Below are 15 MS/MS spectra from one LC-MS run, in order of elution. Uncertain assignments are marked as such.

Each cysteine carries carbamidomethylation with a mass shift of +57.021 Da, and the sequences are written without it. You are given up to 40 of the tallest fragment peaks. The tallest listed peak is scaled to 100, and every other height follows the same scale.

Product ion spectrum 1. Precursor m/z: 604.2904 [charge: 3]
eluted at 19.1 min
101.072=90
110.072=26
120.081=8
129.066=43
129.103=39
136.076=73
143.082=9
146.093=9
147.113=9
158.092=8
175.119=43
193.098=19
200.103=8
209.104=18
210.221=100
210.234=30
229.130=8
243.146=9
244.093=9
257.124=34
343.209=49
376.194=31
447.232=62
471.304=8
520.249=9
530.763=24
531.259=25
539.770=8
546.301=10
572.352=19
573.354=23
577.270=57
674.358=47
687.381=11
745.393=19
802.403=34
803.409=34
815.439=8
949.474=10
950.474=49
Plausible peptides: {"GGGVGGHSSNAGGAAAGVAGSGR": "90%"}
Neutral mass: 1809.849 Da
Explained peaks: 110.072 -> H immonium, 158.092 -> y1-NH3, 175.119 -> y1, 200.103 -> internal-GAA, 257.124 -> internal-AGGA, 376.194 -> y4, 447.232 -> y5, 546.301 -> y6, 674.358 -> y8, 745.393 -> y9

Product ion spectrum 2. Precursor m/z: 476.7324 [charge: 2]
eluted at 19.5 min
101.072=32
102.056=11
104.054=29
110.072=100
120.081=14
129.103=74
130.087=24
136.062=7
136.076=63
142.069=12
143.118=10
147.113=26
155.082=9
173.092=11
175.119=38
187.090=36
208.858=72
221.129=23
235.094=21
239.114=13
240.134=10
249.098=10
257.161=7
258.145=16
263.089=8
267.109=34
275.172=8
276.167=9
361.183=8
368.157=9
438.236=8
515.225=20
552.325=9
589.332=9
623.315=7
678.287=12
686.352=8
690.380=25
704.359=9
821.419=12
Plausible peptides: {"MMQSEKAK": "55%"}
Neutral mass: 951.450 Da
Explained peaks: 101.072 -> Q immonium, 102.056 -> E immonium, 104.054 -> M immonium, 129.103 -> y1-H2O, 130.087 -> y1-NH3, 147.113 -> y1, 235.094 -> a2, 263.089 -> b2, 690.380 -> y6, 821.419 -> y7

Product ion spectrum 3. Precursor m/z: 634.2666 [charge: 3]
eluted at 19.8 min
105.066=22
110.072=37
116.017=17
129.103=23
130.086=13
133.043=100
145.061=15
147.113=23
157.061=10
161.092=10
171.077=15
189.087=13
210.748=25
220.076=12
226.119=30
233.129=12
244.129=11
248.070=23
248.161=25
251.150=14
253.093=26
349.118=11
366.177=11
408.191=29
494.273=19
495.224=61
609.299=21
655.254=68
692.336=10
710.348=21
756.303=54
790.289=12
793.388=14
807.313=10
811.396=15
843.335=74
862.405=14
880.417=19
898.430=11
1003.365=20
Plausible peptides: none found
Neutral mass: 1899.778 Da

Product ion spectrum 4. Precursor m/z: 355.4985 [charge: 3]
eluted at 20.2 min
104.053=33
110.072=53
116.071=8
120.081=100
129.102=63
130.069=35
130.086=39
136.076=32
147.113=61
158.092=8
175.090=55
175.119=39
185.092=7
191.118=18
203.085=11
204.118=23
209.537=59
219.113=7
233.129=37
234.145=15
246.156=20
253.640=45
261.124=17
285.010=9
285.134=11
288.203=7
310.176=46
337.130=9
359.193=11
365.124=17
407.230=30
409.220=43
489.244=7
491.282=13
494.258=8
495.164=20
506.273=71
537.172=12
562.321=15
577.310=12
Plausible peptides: {"NFHGDSPYK": "70%"}
Neutral mass: 1063.474 Da
Explained peaks: 110.072 -> H immonium, 120.081 -> F immonium, 129.102 -> y1-H2O, 130.086 -> y1-NH3, 136.076 -> Y immonium, 147.113 -> y1, 204.118 -> y3²⁺, 310.176 -> y2, 407.230 -> y3, 494.258 -> y4

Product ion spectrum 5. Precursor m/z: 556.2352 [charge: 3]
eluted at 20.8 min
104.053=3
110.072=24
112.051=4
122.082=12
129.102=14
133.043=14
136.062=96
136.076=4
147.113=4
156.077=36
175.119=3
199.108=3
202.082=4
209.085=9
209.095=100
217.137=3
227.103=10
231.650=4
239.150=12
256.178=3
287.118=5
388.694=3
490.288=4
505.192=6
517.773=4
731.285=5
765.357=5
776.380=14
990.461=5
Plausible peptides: none found
Neutral mass: 1665.684 Da

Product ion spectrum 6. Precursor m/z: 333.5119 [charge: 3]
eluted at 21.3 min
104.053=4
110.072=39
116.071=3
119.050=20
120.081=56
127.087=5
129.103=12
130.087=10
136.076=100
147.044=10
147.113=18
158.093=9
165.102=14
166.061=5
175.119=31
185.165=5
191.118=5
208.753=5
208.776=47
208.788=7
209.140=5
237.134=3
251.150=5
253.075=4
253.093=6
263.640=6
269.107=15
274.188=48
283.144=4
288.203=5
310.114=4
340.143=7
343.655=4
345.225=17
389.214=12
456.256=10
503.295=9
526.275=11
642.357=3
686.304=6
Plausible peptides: {"AMHVSQGLR": "70%"}
Neutral mass: 997.514 Da
Explained peaks: 104.053 -> M immonium, 110.072 -> H immonium, 158.093 -> y1-NH3, 175.119 -> y1, 288.203 -> y2, 340.143 -> b3, 345.225 -> y3, 456.256 -> y4-NH3, 642.357 -> y6-NH3

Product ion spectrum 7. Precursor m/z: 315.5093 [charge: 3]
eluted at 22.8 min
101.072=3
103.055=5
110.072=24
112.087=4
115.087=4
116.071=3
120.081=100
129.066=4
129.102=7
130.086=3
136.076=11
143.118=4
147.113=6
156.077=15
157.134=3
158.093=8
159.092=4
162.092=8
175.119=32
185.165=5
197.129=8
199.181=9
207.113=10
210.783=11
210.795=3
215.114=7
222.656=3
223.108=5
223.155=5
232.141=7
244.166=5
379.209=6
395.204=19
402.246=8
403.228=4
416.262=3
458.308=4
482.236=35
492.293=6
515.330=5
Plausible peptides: no reliable match
Neutral mass: 943.506 Da

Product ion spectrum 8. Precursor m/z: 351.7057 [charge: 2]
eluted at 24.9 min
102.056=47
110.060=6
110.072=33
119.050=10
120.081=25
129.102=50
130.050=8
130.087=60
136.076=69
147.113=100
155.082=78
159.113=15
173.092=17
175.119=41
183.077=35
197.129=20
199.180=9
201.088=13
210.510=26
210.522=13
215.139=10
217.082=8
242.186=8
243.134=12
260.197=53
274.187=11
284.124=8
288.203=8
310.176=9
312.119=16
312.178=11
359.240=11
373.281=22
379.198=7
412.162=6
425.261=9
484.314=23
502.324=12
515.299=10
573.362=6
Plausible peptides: none found
Neutral mass: 701.397 Da

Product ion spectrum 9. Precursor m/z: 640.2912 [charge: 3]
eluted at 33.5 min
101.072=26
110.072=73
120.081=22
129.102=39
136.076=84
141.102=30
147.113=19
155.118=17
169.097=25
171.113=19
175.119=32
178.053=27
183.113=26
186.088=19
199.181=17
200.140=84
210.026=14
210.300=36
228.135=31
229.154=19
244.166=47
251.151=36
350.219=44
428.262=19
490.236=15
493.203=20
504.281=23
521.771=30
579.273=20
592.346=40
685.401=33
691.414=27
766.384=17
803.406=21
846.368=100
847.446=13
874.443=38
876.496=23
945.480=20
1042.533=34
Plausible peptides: {"NLPTRPECNEEWMSR": "55%"}
Neutral mass: 1917.852 Da
Explained peaks: 175.119 -> y1, 200.140 -> a2, 228.135 -> b2, 579.273 -> y4, 846.368 -> y13²⁺

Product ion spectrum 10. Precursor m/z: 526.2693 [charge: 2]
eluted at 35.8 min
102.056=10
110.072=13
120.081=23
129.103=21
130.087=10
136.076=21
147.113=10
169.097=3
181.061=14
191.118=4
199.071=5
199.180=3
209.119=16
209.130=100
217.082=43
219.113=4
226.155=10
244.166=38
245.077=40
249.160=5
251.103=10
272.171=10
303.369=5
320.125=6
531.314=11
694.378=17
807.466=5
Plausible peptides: {"DELYSSLPK": "95%"}
Neutral mass: 1050.524 Da
Explained peaks: 102.056 -> E immonium, 129.103 -> y1-H2O, 130.087 -> y1-NH3, 136.076 -> Y immonium, 147.113 -> y1, 217.082 -> a2, 226.155 -> y2-H2O, 244.166 -> y2, 245.077 -> b2, 251.103 -> internal-YS, 531.314 -> y5, 694.378 -> y6, 807.466 -> y7

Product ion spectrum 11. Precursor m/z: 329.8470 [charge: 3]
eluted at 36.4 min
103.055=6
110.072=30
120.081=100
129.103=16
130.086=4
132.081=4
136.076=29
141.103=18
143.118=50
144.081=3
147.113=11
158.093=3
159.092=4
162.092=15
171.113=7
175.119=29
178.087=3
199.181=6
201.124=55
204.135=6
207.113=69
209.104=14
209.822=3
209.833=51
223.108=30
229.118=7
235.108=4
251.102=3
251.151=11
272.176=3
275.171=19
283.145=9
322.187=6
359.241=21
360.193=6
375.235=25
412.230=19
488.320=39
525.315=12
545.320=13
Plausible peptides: {"SFDLLHAGK": "90%"}
Neutral mass: 986.519 Da
Explained peaks: 110.072 -> H immonium, 120.081 -> F immonium, 129.103 -> y1-H2O, 130.086 -> y1-NH3, 147.113 -> y1, 204.135 -> y2, 207.113 -> a2, 235.108 -> b2, 275.171 -> y3, 322.187 -> internal-LHA, 412.230 -> y4, 525.315 -> y5

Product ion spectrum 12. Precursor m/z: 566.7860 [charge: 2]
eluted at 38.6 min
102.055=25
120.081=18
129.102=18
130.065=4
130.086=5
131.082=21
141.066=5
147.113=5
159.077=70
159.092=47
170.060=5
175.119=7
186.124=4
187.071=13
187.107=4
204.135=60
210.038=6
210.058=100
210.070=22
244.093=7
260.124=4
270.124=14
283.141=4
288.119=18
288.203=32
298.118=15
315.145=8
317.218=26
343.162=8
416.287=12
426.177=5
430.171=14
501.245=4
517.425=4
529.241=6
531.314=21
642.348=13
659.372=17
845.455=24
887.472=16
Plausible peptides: {"GTEWEEILR": "75%"}
Neutral mass: 1131.557 Da
Explained peaks: 102.055 -> E immonium, 131.082 -> a2, 141.066 -> b2-H2O, 159.077 -> b2, 159.092 -> W immonium, 175.119 -> y1, 260.124 -> a3, 288.119 -> b3, 288.203 -> y2, 642.348 -> y5-NH3, 659.372 -> y5, 845.455 -> y6

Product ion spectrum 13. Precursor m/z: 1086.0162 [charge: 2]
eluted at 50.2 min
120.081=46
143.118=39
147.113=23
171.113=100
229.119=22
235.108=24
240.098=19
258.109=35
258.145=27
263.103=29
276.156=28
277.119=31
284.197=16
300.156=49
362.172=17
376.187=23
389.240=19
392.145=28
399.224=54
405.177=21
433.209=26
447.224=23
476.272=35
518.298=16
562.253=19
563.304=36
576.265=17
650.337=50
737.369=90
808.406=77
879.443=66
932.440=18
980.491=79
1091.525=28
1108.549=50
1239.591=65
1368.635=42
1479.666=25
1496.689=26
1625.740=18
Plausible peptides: unassigned
Neutral mass: 2170.018 Da

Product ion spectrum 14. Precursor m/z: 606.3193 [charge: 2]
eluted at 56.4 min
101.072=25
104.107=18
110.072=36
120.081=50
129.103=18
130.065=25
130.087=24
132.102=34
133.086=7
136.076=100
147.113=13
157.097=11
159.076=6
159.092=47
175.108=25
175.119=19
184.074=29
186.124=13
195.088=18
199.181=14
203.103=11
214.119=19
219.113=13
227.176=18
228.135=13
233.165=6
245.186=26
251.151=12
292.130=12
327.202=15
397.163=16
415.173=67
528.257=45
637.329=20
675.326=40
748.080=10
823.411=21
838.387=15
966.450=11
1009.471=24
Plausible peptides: unassigned
Neutral mass: 1210.624 Da

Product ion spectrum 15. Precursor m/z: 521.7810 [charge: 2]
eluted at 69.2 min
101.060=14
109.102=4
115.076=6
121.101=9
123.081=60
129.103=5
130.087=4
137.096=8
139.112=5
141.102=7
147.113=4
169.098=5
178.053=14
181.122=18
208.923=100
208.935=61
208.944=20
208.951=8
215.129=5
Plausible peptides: no reliable match
Neutral mass: 1041.547 Da

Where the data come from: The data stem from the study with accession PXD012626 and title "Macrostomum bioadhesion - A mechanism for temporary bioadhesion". The material is from Macrostomum lignano. Sample details: strain: DV1; material: tail tissue; extract: deglycosylated. Peptides were produced with trypsin as the protease. Spectra were acquired by HCD fragmentation; the instrument was Q Exactive.